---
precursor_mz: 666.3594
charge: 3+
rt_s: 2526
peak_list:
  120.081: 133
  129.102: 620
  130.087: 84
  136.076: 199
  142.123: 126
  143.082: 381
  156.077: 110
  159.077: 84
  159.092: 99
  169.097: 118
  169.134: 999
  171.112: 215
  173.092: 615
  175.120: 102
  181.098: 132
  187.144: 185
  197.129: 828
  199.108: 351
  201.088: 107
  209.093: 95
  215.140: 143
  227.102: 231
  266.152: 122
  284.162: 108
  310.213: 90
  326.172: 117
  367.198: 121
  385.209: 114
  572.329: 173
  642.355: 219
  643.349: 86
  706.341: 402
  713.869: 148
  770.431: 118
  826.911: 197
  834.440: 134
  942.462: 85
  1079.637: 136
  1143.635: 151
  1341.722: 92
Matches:
  AAEPVSTPTPVIKPEVSM[+15.9949]K, probability 0.90
Formula: C88H149N21O29S; Calculated monoisotopic mass: 1996.0551 Da; Mass error: +0.6 ppm; Explained intensity: 25%; Bond coverage: 5 of 18; Measured neutral mass: 1996.056 Da
Assigned peaks:
129.102,y1-H2O
130.087,y1-NH3
143.082,b2
572.329,y10²⁺
706.341,y6
834.440,y7
1079.637,y10-CH4SO
1143.635,y10
1341.722,y12

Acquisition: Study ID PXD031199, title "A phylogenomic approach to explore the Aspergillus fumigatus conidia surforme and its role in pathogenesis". Experimental condition: material: conidial surface peptides (trypsin shaving); medium: potato dextrose agar. Proteins were cut into peptides with trypsin. MS instrument: Q Exactive HF.